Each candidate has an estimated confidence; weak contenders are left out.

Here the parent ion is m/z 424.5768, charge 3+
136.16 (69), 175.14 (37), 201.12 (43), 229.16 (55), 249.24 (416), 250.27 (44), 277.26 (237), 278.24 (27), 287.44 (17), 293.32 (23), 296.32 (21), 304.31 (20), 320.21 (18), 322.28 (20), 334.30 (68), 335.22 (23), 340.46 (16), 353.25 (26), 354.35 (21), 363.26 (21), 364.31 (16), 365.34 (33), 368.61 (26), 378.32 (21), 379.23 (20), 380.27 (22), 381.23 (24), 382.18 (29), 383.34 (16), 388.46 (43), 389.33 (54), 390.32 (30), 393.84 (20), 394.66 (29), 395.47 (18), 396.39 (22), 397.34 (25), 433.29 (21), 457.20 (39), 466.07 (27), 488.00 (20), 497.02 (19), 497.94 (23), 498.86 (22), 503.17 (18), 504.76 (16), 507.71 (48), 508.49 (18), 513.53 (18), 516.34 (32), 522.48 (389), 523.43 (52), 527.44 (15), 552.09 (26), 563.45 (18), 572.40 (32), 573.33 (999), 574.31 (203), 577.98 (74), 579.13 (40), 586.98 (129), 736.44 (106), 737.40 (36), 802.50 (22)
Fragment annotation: 389.33: y3 +IEK, 802.50: y6 +LDK(cam), 522.48: y8^2 +IQ, 586.98: y9^2 +E, 229.16: b2 +VE, 201.12: a2
Top hit: VEIQLDK(cam)IEK
P(correct): 0.80
Measured neutral mass: 1270.709 Da

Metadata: Sample organism: Pseudomonas putida KT2440. Digestion protease: trypsin. Instrument: LTQ Orbitrap Velos; fragmentation: CID. Fragment m/z values are accurate only to about 0.5.